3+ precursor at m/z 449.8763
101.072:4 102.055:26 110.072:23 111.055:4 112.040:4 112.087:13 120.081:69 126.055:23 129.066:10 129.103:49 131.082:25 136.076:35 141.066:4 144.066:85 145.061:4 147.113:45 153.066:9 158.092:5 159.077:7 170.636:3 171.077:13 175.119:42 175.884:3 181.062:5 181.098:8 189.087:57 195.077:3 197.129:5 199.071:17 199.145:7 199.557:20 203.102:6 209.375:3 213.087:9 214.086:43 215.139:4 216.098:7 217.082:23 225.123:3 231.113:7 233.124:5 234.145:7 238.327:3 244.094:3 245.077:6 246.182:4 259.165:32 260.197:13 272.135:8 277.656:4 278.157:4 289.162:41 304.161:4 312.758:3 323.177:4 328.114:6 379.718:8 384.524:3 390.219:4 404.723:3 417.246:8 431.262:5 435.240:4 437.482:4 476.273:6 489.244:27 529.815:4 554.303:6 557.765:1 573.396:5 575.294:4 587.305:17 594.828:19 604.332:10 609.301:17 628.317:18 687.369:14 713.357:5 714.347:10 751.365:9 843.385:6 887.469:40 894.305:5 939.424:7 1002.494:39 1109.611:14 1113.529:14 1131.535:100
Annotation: y1 +R 175.12, y2 +N 289.16, y4 +AE 489.24, y5 2+ +R 323.18, y6 2+ +L 379.72, y7 +E 887.47, y8 +D 1002.49, y9 +E 1131.54, b2 +DT 217.08, y1-NH3 158.09, y2-NH3 272.14, y5-NH3 628.32, y9-H2O 1113.53, y9-NH3 2+ 557.77, b2-H2O 199.07, b3-H2O 328.11, a2 189.09, immonium E 102.06, immonium R-NH3 112.09
Suggested sequence: DTEDELRAENR, probability 99%
Modified residues: none | Calculated monoisotopic mass: 1346.6062 Da | Error: +0.6 ppm | Matched intensity: 37% | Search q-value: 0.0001 | Organism: Schistosoma mansoni | Stretches of unproven order: D1-T2, A8-E9

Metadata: The biological material was derived from Schistosoma mansoni. enzyme=trypsin.